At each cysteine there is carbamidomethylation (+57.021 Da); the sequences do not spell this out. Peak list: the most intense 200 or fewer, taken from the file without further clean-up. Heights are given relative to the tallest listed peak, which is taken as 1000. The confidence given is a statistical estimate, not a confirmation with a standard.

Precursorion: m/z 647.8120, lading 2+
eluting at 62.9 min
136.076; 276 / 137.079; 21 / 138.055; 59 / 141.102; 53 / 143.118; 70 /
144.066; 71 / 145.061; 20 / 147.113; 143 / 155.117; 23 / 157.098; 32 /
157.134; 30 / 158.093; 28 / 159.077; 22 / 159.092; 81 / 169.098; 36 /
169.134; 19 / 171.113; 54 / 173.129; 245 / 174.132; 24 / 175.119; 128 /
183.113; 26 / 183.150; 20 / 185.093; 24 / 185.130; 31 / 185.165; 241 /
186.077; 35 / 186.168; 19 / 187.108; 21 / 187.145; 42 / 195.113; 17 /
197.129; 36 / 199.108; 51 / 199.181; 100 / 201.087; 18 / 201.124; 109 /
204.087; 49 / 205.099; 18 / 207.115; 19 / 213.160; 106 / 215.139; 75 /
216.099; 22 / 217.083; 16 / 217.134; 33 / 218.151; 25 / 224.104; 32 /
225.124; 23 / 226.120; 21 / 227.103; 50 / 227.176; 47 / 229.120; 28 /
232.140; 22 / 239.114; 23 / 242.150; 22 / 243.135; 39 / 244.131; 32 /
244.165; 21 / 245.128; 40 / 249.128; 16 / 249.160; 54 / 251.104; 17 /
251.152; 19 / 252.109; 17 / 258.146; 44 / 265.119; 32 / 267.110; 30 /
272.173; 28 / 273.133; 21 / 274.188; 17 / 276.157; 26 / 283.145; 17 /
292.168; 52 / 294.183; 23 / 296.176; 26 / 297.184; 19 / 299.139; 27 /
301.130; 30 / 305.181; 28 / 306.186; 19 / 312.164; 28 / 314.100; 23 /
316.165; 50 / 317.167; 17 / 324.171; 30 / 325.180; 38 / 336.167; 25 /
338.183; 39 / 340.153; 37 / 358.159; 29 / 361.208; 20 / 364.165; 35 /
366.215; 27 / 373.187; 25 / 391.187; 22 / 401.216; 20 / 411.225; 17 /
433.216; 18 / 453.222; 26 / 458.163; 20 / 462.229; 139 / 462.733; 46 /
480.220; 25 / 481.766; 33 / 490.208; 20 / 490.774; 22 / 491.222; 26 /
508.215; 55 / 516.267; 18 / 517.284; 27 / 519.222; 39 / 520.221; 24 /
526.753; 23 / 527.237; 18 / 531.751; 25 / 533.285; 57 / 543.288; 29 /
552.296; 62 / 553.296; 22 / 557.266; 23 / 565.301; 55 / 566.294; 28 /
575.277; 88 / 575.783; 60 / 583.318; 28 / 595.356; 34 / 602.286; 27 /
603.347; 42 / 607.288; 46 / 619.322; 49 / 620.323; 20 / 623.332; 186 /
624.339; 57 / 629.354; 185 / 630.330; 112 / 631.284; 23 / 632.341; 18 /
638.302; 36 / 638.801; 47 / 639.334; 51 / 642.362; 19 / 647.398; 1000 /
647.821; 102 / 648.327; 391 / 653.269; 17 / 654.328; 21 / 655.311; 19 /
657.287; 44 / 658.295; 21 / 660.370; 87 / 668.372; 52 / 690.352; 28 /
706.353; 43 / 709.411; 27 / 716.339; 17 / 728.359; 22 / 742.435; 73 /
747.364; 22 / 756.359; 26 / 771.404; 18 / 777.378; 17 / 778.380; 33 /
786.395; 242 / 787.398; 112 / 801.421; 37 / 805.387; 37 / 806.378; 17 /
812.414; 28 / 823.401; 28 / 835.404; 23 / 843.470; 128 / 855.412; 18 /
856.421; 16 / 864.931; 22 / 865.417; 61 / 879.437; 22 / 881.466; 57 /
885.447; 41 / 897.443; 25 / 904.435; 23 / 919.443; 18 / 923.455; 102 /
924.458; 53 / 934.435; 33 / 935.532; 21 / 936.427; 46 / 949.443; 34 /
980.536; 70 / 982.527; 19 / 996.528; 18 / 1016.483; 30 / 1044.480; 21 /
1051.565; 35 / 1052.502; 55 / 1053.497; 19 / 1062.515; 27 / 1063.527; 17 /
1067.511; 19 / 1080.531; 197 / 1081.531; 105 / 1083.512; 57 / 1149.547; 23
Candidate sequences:
#1 ITMNEVVEM[Oxidation]GR: 90%
Monoisotopic mass: 1293.6057 Da | Matched intensity: 7% | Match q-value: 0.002 | Taxon: Bombyx mori
Identified fragments: y1 at 175.12, y2 at 232.14, y4 at 508.22, y5 at 607.29, y6 at 706.35, y7 at 835.40, y8 at 949.44, b2 at 215.14, y1-NH3 at 158.09, y4-H2O at 490.21, y5-CH4SO at 543.29, y6-CH4SO at 642.36, y7-CH4SO at 771.40, y8-CH4SO at 885.45, y9-CH4SO at 1016.48, b2-H2O at 197.13, a2 at 187.15, precursor-H2O++ at 638.80

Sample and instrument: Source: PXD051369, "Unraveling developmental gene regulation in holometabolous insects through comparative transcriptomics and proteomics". The origin of the sample is Bombyx mori. Experimental condition: material: whole animal; time: pupa, day 3 post-pupation; stage: pupa. Proteins were digested with trypsin. Note that the data were acquired on Orbitrap Exploris 480 with HCD fragmentation.